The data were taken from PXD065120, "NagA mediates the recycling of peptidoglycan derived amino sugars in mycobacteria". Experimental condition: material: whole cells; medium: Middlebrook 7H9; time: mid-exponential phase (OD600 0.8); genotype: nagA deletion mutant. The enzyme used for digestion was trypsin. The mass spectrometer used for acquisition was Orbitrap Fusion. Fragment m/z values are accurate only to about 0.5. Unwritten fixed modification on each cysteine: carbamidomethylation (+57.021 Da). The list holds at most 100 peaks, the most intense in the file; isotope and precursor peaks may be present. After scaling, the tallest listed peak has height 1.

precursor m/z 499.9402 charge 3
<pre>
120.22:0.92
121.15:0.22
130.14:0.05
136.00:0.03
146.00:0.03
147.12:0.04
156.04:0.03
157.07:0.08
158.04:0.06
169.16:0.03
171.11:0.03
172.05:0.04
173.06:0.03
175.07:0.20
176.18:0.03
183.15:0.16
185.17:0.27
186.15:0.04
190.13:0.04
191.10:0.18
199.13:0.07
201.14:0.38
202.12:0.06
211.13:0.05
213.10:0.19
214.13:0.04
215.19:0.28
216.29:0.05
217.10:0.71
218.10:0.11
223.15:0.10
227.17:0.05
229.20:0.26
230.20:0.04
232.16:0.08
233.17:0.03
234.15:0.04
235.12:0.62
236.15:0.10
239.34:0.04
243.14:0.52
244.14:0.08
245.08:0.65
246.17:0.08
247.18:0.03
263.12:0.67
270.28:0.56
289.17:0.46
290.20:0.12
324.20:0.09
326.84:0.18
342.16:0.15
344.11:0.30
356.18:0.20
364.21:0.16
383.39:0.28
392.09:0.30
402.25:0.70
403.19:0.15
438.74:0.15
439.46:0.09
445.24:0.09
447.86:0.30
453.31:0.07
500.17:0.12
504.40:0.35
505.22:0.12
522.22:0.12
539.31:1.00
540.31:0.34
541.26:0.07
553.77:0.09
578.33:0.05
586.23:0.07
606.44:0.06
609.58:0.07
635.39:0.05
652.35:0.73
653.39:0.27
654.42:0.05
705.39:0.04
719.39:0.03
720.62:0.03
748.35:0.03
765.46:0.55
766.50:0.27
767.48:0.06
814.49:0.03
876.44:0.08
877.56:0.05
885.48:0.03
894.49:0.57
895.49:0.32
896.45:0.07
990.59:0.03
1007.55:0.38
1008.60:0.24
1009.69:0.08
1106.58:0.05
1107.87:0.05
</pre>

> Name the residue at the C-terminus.
That is arginine (R).

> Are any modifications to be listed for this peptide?
No modification to report.

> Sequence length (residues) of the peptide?
Residues: 13.

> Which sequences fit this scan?
FDEVLELLHLGGR (99%)

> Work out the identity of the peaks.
[(539.31, "y5"), (652.35, "y6"), (402.25, "y4"), (263.12, "b2"), (245.08, "b2-H2O"), (235.12, "a2"), (894.49, "y8"), (270.28, "y5²⁺"), (765.46, "y7"), (289.17, "y3"), (1007.55, "y9"), (504.40, "y9²⁺"), (540.31, "y5 13C"), (895.49, "y8 13C"), (392.09, "b3"), (447.86, "y8²⁺"), (383.39, "y7²⁺"), (215.19, "y2-NH3"), (653.39, "y6 13C"), (766.50, "y7 13C"), (1008.60, "y9 13C"), (175.07, "y1"), (326.84, "y6²⁺"), (403.19, "y4 13C"), (438.74, "y8-H2O²⁺"), (522.22, "y5-NH3"), (553.77, "y10²⁺"), (157.07, "y1-H2O"), (232.16, "y2"), (586.23, "b5-H2O"), (635.39, "y6-NH3"), (1106.58, "y10"), (990.59, "y9-NH3")]